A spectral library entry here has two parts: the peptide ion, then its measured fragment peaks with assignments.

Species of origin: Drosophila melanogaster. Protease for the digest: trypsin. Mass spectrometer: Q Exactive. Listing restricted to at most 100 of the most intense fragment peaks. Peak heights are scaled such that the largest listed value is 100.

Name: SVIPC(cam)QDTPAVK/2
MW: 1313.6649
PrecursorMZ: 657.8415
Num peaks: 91
92.017 9
96.933 11
101.071 10 immonium Q
102.055 4
110.072 9
126.055 30
127.086 3
129.102 56 y1-H2O
130.086 10 y1-NH3
136.075 13
138.055 5
141.103 3
147.112 33 y1
159.076 3
159.113 14 a2
160.042 4
161.027 3
169.097 3 b2-H2O
175.119 13
178.053 83
179.037 6
180.049 11
183.149 3
185.164 3
186.123 29
187.070 3
187.107 31 b2
189.087 3
192.999 4
199.108 10
200.139 4
201.123 3
204.087 10
210.025 100
211.010 3
211.143 4
212.020 35
212.039 4
214.119 10
215.138 5
226.118 3
227.102 14
228.133 25
229.117 3
274.187 3
282.181 3 b3-H2O
298.139 3
300.192 3 b3
302.534 10
327.202 3
345.212 14
348.188 4
357.249 14
399.720 3
413.167 4
414.274 4 y4
419.222 3
459.724 3 y8++
492.282 3
508.246 52 y9++
515.318 3 y5
541.338 17
557.277 4 b5
557.373 4
628.364 13
635.316 5
639.835 5
640.327 4
644.416 3
648.820 3
649.311 3
662.311 5
686.412 5
701.378 19
729.419 24
758.412 9 y7
759.428 12
825.378 17
840.444 11
857.464 5
858.485 4
927.478 5
972.503 11
988.429 15
1015.483 49 y9
1043.525 6
1044.544 8
1087.492 9
1101.589 35
1102.577 12
1110.524 12
Probability: 0.99

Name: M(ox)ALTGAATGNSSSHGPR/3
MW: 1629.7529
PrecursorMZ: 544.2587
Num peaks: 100
122.081 6
127.087 38
129.066 12 int GA
129.102 46
130.086 11
133.044 5
136.076 31
147.113 17
155.082 23 b2-CH4SO
157.133 5
159.076 20 int TG
173.092 11 int AT
175.119 26 y1
187.144 5 int LT-CO
191.085 87 a2
191.101 5
195.112 5
200.103 11 int GAA
200.139 19
210.026 89
212.021 5
215.140 6 int LT
219.080 80 b2
230.113 46 int TGA
240.134 21
240.171 11
254.150 6
256.130 5
268.166 29 b3-CH4SO
268.615 14
272.170 7 y2
274.129 6
283.139 6
284.172 16
298.133 7
301.151 19 int TGAA
312.132 20 int SSH
329.193 45 y3
332.164 64 b3
364.178 11 y7++
369.212 11 b4-CH4SO
370.660 5
371.148 5
379.665 7
380.158 5
421.198 5 y8++
423.695 6
424.223 6
431.709 44
436.231 5
449.709 18 y9++
456.256 5
466.252 20 y4
467.707 30
491.727 6
492.901 5
498.576 13
500.234 43 y10++
516.924 5
517.255 5
522.926 12 parent-CH4SO+++
526.745 6 y11-H2O++
527.229 5
527.738 5
535.748 35 y11++
538.576 5
553.282 30 y5
562.261 6 y12-H2O++
571.274 21 y12++
585.299 6
590.778 5 y13-H2O++
591.277 5 y13-H2O++ isotope
599.783 35 y13++
623.254 15
632.309 5 b7
632.792 6
640.317 32 y6
641.311 14
641.802 6
650.306 38 y14++
666.354 36
667.360 46
669.409 12
698.339 5 y15-NH3++
706.843 6 y15++
727.347 47 y7
745.330 19
747.348 5
787.312 5
797.343 23
841.393 31 y8
846.384 13
862.415 24
881.389 5 y9-NH3
898.414 100 y9
934.401 12
982.436 6 y10-NH3
999.459 62 y10
1070.491 27 y11
1198.568 13 y13
Probability: 0.99